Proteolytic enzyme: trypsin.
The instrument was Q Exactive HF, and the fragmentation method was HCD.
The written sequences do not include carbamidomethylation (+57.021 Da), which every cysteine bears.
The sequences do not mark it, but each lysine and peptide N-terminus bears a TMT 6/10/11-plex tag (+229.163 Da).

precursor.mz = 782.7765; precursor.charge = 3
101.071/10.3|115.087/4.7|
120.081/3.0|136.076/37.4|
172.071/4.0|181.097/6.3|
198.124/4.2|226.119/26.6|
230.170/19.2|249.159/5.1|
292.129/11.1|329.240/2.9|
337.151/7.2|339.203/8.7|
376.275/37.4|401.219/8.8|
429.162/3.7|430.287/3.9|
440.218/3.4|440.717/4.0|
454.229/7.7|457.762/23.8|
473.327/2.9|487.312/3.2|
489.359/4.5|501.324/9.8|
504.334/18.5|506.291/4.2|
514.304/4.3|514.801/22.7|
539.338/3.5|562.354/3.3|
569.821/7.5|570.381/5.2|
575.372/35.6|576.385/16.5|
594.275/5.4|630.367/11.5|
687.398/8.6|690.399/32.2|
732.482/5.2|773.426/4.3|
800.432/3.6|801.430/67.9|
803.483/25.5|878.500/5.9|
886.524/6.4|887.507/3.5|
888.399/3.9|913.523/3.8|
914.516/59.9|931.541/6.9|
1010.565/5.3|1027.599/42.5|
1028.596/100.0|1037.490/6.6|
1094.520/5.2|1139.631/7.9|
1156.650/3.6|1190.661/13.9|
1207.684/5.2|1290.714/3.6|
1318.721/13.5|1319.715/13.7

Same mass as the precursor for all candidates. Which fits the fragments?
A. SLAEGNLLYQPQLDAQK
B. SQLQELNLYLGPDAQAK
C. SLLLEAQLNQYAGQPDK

A. Matched b and y ions by option: 18 for A, 5 for B and 3 for C.

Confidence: 0.99
Fragment ions: Q immonium = 101.071 | Y immonium = 136.076 | int. GN = 172.071 | int. QP-CO = 198.124 | int. QP = 226.119 | tag ion = 230.170 | int. YQ = 292.129 | int. PQL = 339.203 | y1 = 376.275 | b2 = 430.287 | int. PQLD = 454.229 | y6-NH3++ = 457.762 | a3 = 473.327 | y2-NH3 = 487.312 | b3 = 501.324 | y2 = 504.334 | y7-NH3++ = 506.291 | y7++ = 514.801 | y8-H2O++ = 569.821 | y3 = 575.372 | b4 = 630.367 | y4 = 690.399 | b6 = 801.430 | y5 = 803.483 | a7 = 886.524 | y6-H2O = 913.523 | b7 = 914.516 | y6 = 931.541 | b8-NH3 = 1010.565 | b8 = 1027.599 | y7 = 1028.596 | y8-NH3 = 1139.631 | y8 = 1156.650 | b9 = 1190.661 | b10 = 1318.721 | y9 = 1319.715